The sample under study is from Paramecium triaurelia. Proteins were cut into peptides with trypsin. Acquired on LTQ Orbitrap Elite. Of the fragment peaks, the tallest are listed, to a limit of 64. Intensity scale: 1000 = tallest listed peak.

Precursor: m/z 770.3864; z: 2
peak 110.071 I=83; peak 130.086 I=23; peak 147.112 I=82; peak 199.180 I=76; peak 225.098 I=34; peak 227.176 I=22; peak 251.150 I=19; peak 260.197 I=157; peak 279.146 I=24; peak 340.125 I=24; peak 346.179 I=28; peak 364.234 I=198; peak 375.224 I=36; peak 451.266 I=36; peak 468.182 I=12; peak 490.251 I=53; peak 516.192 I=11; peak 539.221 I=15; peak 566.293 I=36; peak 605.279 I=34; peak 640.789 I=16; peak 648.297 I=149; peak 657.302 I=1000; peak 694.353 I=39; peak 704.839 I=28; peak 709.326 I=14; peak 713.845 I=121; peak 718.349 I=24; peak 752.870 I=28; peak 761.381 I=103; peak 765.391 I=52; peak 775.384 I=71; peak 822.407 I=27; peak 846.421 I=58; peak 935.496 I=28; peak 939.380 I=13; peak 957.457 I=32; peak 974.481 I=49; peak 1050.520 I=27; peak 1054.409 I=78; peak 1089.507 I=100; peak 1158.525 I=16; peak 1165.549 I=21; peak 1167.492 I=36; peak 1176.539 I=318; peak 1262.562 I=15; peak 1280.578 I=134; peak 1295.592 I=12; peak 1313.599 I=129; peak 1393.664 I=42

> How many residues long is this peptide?
Number of residues: 14.

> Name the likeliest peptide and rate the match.
IIHSDQAGLDDDIK
Est. probability: 99%

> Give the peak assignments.
- H immonium, 110.07
- y1-NH3, 130.09
- y1, 147.11
- a2, 199.18
- internal HS, 225.10
- b2, 227.18
- internal IH, 251.15
- y2, 260.20
- internal HSD, 340.13
- b3, 364.23
- y3, 375.22
- b4, 451.27
- internal HSDQ, 468.18
- y4, 490.25
- b5, 566.29
- y5, 605.28
- b12 2+, 640.79
- y12-H2O 2+, 648.30
- y12 2+, 657.30
- b6, 694.35
- y13-H2O 2+, 704.84
- y13 2+, 713.85
- parent-H2O 2+, 761.38
- b7, 765.39
- y7, 775.38
- b8, 822.41
- y8, 846.42
- b9, 935.50
- y9-NH3, 957.46
- y9, 974.48
- b10, 1050.52
- y10, 1089.51
- y11-H2O, 1158.53
- b11, 1165.55
- y11, 1176.54
- b12-H2O, 1262.56
- b12, 1280.58
- y12-H2O, 1295.59
- y12, 1313.60
- b13, 1393.66

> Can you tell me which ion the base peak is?
The ion observed at m/z 657.302 is y12 2+. It represents the last 12 residues (HSDQAGLDDDIK), charge 2+.

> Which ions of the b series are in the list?
b2, b3, b4, b5, b6, b7, b8, b9, b10, b11, b12 and b13.

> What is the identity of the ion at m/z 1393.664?
The peak at m/z 1393.664 belongs to b13, i.e. the first 13 residues (IIHSDQAGLDDDI), charge 1+.

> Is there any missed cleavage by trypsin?
Count: 0.